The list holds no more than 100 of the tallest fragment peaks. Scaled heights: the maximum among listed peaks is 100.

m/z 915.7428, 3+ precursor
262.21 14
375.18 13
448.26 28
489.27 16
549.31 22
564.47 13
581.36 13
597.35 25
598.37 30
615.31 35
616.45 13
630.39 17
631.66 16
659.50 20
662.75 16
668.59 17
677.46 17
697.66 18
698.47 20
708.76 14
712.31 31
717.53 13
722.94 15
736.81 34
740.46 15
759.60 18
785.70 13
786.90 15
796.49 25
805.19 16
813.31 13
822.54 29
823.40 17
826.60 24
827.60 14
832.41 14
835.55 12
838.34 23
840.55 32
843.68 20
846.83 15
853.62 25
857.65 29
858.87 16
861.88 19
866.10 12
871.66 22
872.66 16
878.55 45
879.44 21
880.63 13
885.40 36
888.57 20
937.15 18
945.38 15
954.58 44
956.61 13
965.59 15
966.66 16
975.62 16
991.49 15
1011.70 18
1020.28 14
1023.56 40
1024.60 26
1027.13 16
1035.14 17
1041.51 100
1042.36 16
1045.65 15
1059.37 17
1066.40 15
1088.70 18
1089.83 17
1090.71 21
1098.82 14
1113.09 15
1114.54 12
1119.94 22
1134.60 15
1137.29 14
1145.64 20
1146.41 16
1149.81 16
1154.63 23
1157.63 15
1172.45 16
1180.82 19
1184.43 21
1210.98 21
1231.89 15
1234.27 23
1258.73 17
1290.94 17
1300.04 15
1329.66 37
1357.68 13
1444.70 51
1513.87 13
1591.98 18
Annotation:
y2 262.21
y4 448.26
y5 549.31
y6 677.46
y7 840.55
y8 954.58
y9 1041.51
y10 1154.63
y19(2+) 1066.40
b5 615.31
b6 712.31
b7 813.31
b12 1329.66
b13 1444.70
b13(2+) 722.94
b14(2+) 796.49
b18(2+) 1035.14
b20(2+) 1149.81
y9-H2O 1023.56
b23(2+) or y23(2+) 1300.04
b5 13C 616.45
y9-H2O 13C 1024.60
y9 13C 1042.36
Hits:
* FGSYC[Carbamidomethyl]PTTC[Propionamide]GIADFLSNYQTSVDK - likely
Neutral mass: 2744.207 Da

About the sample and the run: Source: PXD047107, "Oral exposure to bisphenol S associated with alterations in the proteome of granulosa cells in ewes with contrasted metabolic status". Taxonomy: Ovis aries. Sample conditions: strain: Ile-de-France; material: granulosa cells from preovulatory follicles; fraction: gel band 1. Protease: trypsin. The instrument used was LTQ Orbitrap Velos. Fragments were measured at unit resolution, so match them within 0.5 m/z.